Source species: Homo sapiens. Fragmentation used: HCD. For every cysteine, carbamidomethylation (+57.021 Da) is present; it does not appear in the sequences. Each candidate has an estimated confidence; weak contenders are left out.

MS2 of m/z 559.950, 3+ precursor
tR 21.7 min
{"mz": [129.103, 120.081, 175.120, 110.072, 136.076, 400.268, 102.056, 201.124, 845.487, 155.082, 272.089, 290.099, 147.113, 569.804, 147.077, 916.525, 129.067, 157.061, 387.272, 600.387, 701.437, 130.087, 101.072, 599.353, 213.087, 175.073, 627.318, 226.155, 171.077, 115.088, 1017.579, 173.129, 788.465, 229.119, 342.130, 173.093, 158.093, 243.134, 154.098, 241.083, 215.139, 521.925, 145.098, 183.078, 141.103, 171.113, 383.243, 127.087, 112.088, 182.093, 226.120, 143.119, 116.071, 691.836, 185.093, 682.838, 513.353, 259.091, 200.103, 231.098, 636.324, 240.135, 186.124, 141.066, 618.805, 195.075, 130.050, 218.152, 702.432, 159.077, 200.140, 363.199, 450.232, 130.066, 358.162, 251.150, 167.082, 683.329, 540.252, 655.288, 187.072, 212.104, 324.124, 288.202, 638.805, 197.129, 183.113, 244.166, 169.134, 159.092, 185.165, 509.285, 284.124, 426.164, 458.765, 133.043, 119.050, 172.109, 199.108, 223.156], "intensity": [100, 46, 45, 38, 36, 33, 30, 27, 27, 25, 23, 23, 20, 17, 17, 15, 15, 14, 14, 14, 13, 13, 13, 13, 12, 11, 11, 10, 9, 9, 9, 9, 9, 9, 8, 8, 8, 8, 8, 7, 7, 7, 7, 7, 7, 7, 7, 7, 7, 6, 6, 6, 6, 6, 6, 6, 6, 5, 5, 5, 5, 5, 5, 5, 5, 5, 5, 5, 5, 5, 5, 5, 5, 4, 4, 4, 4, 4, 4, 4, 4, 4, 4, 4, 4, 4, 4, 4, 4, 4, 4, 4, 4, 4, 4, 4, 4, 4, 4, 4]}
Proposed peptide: SSDLEETAGSTSIPKR - 99%
Elemental formula: C68H116N20O29 | Cleavages seen: 11 of 15 | Protein: Nucleolar protein 56 (NOP56, O00567) | Protein positions: 519-534 | Taxon: Homo sapiens | Measured neutral mass: 1676.828 Da
Peak assignments: 175.120 -> y1, 400.268 -> y3, 102.056 -> immonium E, 845.487 -> y8, 272.089 -> b3-18, 290.099 -> b3, 147.077 -> a2, 916.525 -> y9, 157.061 -> b2-18, 600.387 -> y5, 701.437 -> y6, 175.073 -> b2, 1017.579 -> y10, 788.465 -> y7, 158.093 -> y1-17, 383.243 -> y3-17, 112.088 -> immonium R-17, 513.353 -> y4, 358.162 -> int DLE, 509.285 -> y10^2, 458.765 -> y9^2